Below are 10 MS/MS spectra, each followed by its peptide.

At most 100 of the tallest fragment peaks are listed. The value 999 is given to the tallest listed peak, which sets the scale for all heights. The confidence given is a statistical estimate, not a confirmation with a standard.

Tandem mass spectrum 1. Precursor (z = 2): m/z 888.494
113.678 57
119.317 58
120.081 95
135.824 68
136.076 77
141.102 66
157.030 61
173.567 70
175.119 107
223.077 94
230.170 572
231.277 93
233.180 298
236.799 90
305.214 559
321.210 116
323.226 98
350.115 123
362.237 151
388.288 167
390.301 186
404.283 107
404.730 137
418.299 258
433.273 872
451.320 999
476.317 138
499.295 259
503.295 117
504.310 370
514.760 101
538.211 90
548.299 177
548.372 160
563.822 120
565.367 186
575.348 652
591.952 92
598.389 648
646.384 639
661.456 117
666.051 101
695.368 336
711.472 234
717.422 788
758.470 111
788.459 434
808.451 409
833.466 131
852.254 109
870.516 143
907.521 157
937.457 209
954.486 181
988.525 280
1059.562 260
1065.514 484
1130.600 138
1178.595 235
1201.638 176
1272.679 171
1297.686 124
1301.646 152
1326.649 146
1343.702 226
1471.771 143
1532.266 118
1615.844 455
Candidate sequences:
1) [+304.2071]-QAAAAAC[+45.9877]QLFK[+304.2071] (very likely, 90%)
What each peak is:
451.32,y1
598.39,y2
711.47,y3
988.53,y5
1059.56,y6
1130.60,y7
1201.64,y8
1272.68,y9
1343.70,y10
433.27,b1
504.31,b2
575.35,b3
646.38,b4
717.42,b5
788.46,b6
937.46,b7
1065.51,b8
1178.60,b9
476.32,a2
538.21,int C[+45.9877]QLF
120.08,imm F
305.21,cleaved tag

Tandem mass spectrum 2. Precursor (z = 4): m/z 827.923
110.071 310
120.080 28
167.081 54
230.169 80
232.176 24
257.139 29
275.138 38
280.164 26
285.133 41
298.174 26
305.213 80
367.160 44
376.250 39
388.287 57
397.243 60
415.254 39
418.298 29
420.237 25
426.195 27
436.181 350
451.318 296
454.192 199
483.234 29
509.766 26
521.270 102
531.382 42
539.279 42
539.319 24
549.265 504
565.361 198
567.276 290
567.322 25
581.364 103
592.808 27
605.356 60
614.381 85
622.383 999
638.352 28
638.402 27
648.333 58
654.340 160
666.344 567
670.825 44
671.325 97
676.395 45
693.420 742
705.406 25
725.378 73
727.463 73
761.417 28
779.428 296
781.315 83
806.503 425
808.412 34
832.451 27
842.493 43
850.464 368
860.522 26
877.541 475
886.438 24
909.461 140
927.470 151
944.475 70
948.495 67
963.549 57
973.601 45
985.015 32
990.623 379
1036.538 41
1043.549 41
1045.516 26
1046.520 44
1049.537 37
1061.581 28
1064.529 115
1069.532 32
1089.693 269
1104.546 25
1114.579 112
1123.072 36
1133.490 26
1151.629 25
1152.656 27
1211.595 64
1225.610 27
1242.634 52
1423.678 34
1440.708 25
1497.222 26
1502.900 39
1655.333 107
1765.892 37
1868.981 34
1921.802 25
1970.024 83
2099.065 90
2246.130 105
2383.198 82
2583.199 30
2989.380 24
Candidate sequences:
1) [+304.2071]-AYDATTHFETTC[+45.9877]DDIK[+304.2071]DIYK[+304.2071] (very likely, 90%)
What each peak is:
451.32,y1
614.38,y2
727.46,y3
842.49,y4
1502.90,y7
985.02,y11²⁺
1049.54,y12²⁺
1123.07,y13²⁺
376.25,b1
539.32,b2
654.34,b3
725.38,b4
927.47,b6
1064.53,b7
1211.60,b8
670.83,b9²⁺
1921.80,b14
808.41,b5-H2O
909.46,b6-H2O
1046.52,b7-H2O
1423.68,b10-H2O
1036.54,a7
110.07,imm H
120.08,imm F
305.21,cleaved tag

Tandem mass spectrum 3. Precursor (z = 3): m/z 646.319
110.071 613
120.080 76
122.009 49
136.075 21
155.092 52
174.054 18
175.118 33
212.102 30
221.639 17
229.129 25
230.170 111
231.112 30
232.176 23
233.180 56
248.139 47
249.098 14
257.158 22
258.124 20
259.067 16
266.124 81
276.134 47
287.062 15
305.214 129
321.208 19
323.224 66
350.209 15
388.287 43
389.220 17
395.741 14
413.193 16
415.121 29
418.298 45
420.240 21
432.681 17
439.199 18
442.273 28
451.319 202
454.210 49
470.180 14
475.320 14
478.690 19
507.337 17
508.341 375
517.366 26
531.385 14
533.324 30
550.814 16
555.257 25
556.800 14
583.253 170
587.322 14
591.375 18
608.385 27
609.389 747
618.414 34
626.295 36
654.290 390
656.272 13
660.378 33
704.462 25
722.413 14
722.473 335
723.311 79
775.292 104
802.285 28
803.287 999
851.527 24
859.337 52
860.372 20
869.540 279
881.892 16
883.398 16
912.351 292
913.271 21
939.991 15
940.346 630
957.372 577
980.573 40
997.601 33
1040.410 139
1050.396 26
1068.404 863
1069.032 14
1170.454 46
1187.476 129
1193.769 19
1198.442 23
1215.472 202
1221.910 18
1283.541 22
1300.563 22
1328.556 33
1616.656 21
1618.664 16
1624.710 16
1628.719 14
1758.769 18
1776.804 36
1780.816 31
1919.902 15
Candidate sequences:
1) [+304.2071]-C[+45.9877]EAC[+45.9877]HQFITGK[+304.2071] (very likely, 90%)
What each peak is:
451.32,y1
508.34,y2
609.39,y3
722.47,y4
869.54,y5
997.60,y6
454.21,b1
583.25,b2
654.29,b3
803.29,b4
940.35,b5
1068.40,b6
1215.47,b7
1328.56,b8
591.38,y3-H2O
704.46,y4-H2O
851.53,y5-H2O
980.57,y6-NH3
1050.40,b6-H2O
1198.44,b7-NH3
656.27,b8-NH3²⁺
555.26,a2
626.30,a3
775.29,a4
912.35,a5
1040.41,a6
1187.48,a7
1300.56,a8
248.14,int QF-CO
259.07,int C[+45.9877]H-CO
266.12,int HQ
276.13,int QF
287.06,int C[+45.9877]H
389.22,int QFI
413.19,int HQF
415.12,int C[+45.9877]HQ
110.07,imm H
120.08,imm F
305.21,cleaved tag

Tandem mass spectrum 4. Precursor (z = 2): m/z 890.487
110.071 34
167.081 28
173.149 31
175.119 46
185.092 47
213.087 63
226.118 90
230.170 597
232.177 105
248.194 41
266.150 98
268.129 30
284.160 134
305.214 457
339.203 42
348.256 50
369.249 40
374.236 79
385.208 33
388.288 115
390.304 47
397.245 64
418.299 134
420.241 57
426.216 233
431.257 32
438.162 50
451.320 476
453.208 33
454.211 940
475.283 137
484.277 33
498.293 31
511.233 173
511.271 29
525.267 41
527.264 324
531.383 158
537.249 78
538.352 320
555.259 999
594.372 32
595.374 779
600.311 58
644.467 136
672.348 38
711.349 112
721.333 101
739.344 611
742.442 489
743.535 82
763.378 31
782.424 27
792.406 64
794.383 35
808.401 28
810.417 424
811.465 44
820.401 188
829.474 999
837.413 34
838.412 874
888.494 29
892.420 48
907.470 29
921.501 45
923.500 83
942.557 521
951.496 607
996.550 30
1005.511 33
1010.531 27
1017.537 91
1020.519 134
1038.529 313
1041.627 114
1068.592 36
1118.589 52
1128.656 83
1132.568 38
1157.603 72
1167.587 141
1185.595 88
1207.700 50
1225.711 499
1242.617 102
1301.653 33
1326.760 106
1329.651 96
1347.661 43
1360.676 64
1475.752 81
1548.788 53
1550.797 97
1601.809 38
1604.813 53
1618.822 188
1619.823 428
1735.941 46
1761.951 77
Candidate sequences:
1) [+304.2071]-C[+45.9877]TPSVISFGSK[+304.2071] (very likely, 90%)
What each peak is:
451.32,y1
538.35,y2
595.37,y3
742.44,y4
829.47,y5
942.56,y6
1041.63,y7
1128.66,y8
1225.71,y9
1326.76,y10
454.21,b1
555.26,b2
739.34,b4
838.41,b5
951.50,b6
1038.53,b7
1185.60,b8
1242.62,b9
1329.65,b10
811.47,y5-H2O
1207.70,y9-H2O
537.25,b2-H2O
721.33,b4-H2O
820.40,b5-H2O
1020.52,b7-H2O
1167.59,b8-H2O
426.22,a1
527.26,a2
711.35,a4
810.42,a5
923.50,a6
1010.53,a7
1157.60,a8
1301.65,a10
167.08,int PS-H2O
185.09,int PS
266.15,int PSV-H2O
284.16,int PSV
385.21,int TPSV
397.25,int PSVI
484.28,int PSVIS
305.21,cleaved tag

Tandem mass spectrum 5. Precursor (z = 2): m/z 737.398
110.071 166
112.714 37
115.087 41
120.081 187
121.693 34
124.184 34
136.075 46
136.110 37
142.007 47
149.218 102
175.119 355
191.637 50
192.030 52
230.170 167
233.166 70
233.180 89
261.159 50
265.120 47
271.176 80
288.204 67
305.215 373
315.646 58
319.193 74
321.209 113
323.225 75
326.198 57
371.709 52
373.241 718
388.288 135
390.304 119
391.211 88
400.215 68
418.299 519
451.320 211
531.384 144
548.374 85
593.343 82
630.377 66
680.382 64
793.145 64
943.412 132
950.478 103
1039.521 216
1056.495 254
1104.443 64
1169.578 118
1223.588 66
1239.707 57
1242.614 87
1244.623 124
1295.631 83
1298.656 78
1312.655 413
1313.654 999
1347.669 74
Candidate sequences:
1) [+304.2071]-LLC[+45.9877]SNSAFLR (very likely, 90%)
What each peak is:
175.12,y1
288.20,y2
593.34,y5
943.41,y8
1056.50,y9
418.30,b1
531.38,b2
680.38,b3
1039.52,b7
271.18,y2-NH3
950.48,b6-H2O
1169.58,b8-NH3
390.30,a1
120.08,imm F
305.22,cleaved tag

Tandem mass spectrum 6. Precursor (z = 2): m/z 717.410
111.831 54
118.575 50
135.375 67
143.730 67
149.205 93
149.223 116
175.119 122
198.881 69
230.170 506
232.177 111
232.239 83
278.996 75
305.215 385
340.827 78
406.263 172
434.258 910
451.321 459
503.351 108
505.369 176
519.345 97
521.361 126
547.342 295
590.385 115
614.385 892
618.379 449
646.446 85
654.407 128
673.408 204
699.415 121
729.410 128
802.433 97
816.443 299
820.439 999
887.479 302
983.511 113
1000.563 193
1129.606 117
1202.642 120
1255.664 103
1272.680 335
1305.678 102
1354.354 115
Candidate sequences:
1) [TMTpro]-EIASDYK[TMTpro] (near certain, 99%)
What each peak is:
451.32,y1
614.39,y2
729.41,y3
816.44,y4
887.48,y5
1000.56,y6
434.26,b1
547.34,b2
618.38,b3
820.44,b5
983.51,b6
802.43,b5-H2O
406.26,a1
519.35,a2
590.39,a3
305.22,cleaved tag

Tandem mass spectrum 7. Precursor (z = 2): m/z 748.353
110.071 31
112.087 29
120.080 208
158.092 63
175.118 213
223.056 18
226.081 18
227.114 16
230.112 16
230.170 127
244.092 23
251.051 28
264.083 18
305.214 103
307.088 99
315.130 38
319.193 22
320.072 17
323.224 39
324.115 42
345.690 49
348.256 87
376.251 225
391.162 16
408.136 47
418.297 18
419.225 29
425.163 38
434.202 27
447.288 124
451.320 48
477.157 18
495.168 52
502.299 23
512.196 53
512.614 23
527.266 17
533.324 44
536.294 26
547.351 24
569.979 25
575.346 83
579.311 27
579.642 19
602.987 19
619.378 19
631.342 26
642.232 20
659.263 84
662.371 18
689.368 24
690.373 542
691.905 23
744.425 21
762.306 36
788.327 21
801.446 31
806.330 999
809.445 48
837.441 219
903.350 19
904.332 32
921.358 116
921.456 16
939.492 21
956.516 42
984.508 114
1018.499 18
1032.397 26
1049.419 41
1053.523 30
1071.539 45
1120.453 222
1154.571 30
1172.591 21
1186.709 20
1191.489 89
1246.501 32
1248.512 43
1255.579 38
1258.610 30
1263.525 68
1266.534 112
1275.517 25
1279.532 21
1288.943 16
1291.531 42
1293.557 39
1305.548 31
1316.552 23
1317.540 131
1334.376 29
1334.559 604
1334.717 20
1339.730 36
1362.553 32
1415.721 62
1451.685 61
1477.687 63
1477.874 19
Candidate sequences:
1) [+304.2071]-AAQDFFSTC[+45.9877]R (very likely, 90%)
What each peak is:
175.12,y1
324.12,y2
425.16,y3
512.20,y4
659.26,y5
806.33,y6
921.36,y7
1049.42,y8
1120.45,y9
376.25,b1
447.29,b2
575.35,b3
690.37,b4
837.44,b5
984.51,b6
1071.54,b7
1172.59,b8
158.09,y1-NH3
307.09,y2-NH3
408.14,y3-NH3
495.17,y4-NH3
642.23,y5-NH3
788.33,y6-H2O
903.35,y7-H2O
904.33,y7-NH3
1032.40,y8-NH3
1053.52,b7-H2O
1154.57,b8-H2O
348.26,a1
547.35,a3
809.45,a5
956.52,a6
223.06,int TC[+45.9877]-CO
244.09,int QD
251.05,int TC[+45.9877]
315.13,int AQD
391.16,int QDF
112.09,imm R-NH3
120.08,imm F
305.21,cleaved tag

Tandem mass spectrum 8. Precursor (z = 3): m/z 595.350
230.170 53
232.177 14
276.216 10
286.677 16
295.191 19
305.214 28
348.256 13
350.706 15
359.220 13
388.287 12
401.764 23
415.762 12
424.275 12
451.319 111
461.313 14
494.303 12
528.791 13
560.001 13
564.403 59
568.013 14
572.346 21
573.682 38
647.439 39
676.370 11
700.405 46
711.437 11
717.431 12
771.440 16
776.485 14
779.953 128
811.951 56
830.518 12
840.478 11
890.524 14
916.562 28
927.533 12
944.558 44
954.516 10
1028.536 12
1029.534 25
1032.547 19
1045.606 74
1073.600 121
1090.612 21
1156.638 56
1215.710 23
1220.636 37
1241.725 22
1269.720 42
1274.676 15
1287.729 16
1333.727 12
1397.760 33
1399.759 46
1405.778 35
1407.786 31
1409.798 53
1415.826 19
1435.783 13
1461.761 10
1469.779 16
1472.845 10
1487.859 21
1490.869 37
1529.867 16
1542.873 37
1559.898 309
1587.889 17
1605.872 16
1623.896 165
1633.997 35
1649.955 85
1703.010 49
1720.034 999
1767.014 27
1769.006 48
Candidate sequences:
1) [TMTpro]-RQQLNEM[Oxidation]LK[TMTpro] (near certain, 99%)
What each peak is:
451.32,y1
564.40,y2
711.44,y3
840.48,y4
954.52,y5
461.31,b1
295.19,b2²⁺
717.43,b3
359.22,b3²⁺
830.52,b4
415.76,b4²⁺
944.56,b5
1073.60,b6
1220.64,b7
1333.73,b8
647.44,y3-CH4SO
776.49,y4-CH4SO
890.52,y5-CH4SO
572.35,b2-NH3
286.68,b2-NH3²⁺
700.41,b3-NH3
350.71,b3-NH3²⁺
927.53,b5-NH3
528.79,b6-NH3²⁺
1156.64,b7-CH4SO
1269.72,b8-CH4SO
916.56,a5
1045.61,a6
305.21,cleaved tag

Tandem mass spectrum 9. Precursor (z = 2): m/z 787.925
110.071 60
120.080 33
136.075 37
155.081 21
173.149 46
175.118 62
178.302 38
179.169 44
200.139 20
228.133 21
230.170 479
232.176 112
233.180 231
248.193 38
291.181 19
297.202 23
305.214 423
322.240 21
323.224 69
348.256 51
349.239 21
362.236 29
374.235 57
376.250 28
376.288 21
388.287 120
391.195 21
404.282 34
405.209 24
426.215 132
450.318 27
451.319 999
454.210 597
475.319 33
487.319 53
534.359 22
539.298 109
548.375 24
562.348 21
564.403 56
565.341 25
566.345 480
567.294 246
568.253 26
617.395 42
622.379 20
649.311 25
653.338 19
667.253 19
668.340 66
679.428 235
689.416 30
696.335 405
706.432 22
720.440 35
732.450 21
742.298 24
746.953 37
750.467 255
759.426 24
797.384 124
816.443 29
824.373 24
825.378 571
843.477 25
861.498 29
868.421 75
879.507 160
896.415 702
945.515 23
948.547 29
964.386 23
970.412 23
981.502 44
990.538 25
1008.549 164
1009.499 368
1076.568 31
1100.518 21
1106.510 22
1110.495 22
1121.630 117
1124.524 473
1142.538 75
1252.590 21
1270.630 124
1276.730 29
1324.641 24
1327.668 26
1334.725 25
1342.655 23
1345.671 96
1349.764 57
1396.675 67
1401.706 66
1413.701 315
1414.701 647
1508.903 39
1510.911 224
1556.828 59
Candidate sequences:
1) [+304.2071]-C[+45.9877]IEEAIDK[+304.2071] (very likely, 90%)
What each peak is:
451.32,y1
566.35,y2
679.43,y3
750.47,y4
879.51,y5
1008.55,y6
1121.63,y7
454.21,b1
567.29,b2
696.34,b3
825.38,b4
896.42,b5
1009.50,b6
1124.52,b7
732.45,y4-H2O
861.50,y5-H2O
990.54,y6-H2O
1106.51,b7-H2O
426.22,a1
539.30,a2
668.34,a3
797.38,a4
868.42,a5
981.50,a6
305.21,cleaved tag

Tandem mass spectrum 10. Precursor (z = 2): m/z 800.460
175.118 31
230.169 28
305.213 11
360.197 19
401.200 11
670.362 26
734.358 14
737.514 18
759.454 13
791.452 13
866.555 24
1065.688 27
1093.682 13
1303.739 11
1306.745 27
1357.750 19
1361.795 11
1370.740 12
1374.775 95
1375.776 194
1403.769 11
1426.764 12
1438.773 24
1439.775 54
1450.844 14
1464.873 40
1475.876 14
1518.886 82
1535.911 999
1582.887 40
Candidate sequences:
1) [TMTpro]-K[TMTpro]ELNM[Oxidation]GQR (very likely, 90%)
What each peak is:
175.12,y1
360.20,y3
734.36,y6
737.51,b1
866.56,b2
1093.68,b4
670.36,y6-CH4SO
1361.80,b7-CH4SO
1065.69,a4
791.45,p-H2O²⁺
305.21,cleaved tag

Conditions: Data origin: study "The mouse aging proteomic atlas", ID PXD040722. The sample comes from Mus musculus. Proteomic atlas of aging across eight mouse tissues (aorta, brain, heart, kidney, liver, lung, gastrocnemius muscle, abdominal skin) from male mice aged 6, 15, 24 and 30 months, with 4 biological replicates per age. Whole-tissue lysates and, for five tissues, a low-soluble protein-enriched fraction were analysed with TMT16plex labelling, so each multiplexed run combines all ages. The peptides result from digestion with trypsin. The data come from Orbitrap Fusion Lumos.